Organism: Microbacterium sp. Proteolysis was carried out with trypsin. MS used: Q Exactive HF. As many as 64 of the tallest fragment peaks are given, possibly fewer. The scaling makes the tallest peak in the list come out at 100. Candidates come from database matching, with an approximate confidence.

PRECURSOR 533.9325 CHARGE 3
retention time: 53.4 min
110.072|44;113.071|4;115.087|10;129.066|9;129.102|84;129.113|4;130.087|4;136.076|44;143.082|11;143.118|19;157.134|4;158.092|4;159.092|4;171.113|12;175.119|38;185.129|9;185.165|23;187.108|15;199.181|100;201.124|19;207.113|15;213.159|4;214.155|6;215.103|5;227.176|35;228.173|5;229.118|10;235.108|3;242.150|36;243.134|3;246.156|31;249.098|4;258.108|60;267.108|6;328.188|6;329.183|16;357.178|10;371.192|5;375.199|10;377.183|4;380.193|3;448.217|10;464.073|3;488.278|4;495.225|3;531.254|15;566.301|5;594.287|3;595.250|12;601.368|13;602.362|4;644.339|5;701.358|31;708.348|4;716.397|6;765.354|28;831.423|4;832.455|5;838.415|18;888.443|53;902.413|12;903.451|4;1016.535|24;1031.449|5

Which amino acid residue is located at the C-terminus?
Arginine, R.

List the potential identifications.
* AGIVDLEHGIM[Oxidation]ASDR 0.99

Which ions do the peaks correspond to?
110.072 -> imm. H; 175.119 -> y1; 242.150 -> b3; 701.358 -> y7-CH4SO; 765.354 -> y7; 838.415 -> y8-CH4SO; 531.254 -> y5-CH4SO; 902.413 -> y8; 595.250 -> y5; 448.217 -> y4; 129.066 -> b2; 328.188 -> int IVD; 214.155 -> a3; 644.339 -> y6-CH4SO; 1031.449 -> y9; 708.348 -> y6; 158.092 -> y1-NH3; 129.113 -> imm. R; 377.183 -> y3; 380.193 -> int LEH